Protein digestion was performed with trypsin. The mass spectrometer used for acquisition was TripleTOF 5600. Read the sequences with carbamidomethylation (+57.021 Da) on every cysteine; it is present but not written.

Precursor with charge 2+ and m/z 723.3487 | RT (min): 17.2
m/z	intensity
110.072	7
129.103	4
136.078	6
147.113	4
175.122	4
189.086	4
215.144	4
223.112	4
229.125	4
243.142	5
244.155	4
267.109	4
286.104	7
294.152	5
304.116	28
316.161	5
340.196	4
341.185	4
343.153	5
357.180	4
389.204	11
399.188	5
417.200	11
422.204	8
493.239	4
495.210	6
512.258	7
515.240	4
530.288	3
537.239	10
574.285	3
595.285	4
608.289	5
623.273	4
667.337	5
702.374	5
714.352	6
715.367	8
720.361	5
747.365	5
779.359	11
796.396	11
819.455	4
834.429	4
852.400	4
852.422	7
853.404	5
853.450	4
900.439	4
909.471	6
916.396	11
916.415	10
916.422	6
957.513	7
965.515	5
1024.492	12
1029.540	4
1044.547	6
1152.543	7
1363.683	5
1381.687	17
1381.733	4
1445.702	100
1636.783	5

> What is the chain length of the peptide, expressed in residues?
A total of 12 residues.

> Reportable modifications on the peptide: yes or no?
Yes, the peptide bears oxidation on M11.

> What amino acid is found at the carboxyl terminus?
That is lysine (K).

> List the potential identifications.
TSDLIHEIDQM[+15.9949]K (99%)

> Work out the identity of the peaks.
imm(H) at 110.072, y1-H2O at 129.103, y1 at 147.113, b2 at 189.086, b3-H2O at 286.104, y2 at 294.152, b3 at 304.116, int IDQ at 357.180, a4 at 389.204, b4-H2O at 399.188, b4 at 417.200, y3 at 422.204, b5 at 530.288, y4 at 537.239, b6 at 667.337, precursor-H2O^2 at 714.352, y6-CH4SO at 715.367, y6 at 779.359, b7 at 796.396, y7-CH4SO at 852.422, b8 at 909.471, y7 at 916.422, b9 at 1024.492, b10 at 1152.543, precursor at 1445.702

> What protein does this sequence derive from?
Hydatid disease diagnostic antigen P-29 (TcWFU_010248, A0ABR4Q6I6, Taenia crassiceps), residues 33 to 44; the same sequence is also encoded elsewhere (other genes: 2).